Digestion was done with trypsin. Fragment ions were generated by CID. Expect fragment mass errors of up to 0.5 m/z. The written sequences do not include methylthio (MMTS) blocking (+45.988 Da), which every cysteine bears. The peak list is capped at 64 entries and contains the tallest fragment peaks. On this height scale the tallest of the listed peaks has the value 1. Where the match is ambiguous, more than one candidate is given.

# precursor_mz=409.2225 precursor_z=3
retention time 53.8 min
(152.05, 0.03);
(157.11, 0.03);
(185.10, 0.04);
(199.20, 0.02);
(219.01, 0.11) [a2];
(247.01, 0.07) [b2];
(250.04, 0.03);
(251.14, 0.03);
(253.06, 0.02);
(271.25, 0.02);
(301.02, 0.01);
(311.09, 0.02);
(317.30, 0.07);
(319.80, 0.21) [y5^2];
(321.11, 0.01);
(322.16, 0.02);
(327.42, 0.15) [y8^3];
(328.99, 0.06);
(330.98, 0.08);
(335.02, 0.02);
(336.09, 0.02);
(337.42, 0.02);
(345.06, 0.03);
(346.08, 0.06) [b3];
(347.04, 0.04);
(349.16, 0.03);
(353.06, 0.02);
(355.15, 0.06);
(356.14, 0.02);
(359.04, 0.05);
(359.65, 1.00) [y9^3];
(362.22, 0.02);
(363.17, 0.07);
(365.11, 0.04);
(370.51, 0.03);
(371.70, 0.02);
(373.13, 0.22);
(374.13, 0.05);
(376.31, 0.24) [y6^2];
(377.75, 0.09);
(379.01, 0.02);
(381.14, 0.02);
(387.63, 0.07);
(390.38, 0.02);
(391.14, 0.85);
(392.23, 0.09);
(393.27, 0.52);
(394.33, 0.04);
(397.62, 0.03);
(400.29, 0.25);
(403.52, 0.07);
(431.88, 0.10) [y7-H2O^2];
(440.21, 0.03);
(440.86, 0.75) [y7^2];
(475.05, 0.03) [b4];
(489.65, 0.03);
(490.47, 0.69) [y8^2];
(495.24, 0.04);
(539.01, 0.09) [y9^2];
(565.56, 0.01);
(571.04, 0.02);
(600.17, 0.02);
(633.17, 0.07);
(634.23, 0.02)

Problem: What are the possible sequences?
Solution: {"CPVEIPPIRR": "confident"}

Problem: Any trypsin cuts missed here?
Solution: Total missed: 1 (after R9).

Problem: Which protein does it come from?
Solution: Keratinocyte proline-rich protein (KPRP, Q5T749, Homo sapiens), residues 343 to 352.